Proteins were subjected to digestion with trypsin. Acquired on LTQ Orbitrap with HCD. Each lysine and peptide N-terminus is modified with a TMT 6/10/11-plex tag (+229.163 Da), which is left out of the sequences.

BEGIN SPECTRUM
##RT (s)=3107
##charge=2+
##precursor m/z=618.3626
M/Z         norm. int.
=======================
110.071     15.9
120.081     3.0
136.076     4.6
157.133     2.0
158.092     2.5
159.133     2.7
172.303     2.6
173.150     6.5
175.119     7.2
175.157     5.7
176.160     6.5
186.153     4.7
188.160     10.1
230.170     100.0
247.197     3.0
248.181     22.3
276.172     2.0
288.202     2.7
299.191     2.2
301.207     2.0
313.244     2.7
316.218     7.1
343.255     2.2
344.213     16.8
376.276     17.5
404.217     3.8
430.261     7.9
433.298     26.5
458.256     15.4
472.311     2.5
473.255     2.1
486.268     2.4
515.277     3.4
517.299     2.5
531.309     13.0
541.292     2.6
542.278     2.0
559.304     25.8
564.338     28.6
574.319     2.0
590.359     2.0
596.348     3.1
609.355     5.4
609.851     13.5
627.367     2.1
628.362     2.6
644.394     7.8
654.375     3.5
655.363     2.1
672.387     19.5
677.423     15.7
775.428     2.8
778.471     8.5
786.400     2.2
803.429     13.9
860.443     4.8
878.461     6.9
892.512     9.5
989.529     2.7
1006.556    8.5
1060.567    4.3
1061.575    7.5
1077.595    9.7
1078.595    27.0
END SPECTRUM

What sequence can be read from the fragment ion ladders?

In neutral form, the 2+ precursor at m/z 618.3626 has a mass of 1234.711 Da.

y-ion ladder, read starting at the C-terminus, from H2O plus a proton (19.018):
y1 376.276: +357.258 = K(+229.16)
y2 433.298: +57.022 = G
y3 564.338: +131.040 = M
y4 677.423: +113.085 = L/I
y5 778.471: +101.048 = T
y6 892.512: +114.041 = N
Taking the last y ion from MH+ leaves 343.21 = N with the terminal +229.16

b series, N-terminal residue first, counted from a proton (1.007):
b1 344.213: +343.206 = N with the terminal +229.16
b2 458.256: +114.043 = N
b3 559.304: +101.048 = T
b4 672.387: +113.083 = L/I
b5 803.429: +131.042 = M
b6 860.443: +57.014 = G
Remainder from the last b ion to MH+ minus water: 357.26 = K(+229.16)

Matched peptide: NNTLMGK. Calculated mass: 1234.711 Da. Note that the steps do not separate L from I.

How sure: secure
Fragment annotation: {"230.170": "cleaved tag", "316.218": "a1", "344.213": "b1", "376.276": "y1", "430.261": "a2", "433.298": "y2", "458.256": "b2", "531.309": "a3", "541.292": "b3-H2O", "542.278": "b3-NH3", "559.304": "b3", "564.338": "y3", "609.355": "precursor-H2O++", "609.851": "precursor-NH3++", "644.394": "a4", "654.375": "b4-H2O", "655.363": "b4-NH3", "672.387": "b4", "677.423": "y4", "778.471": "y5", "786.400": "b5-NH3", "803.429": "b5", "860.443": "b6", "892.512": "y6"}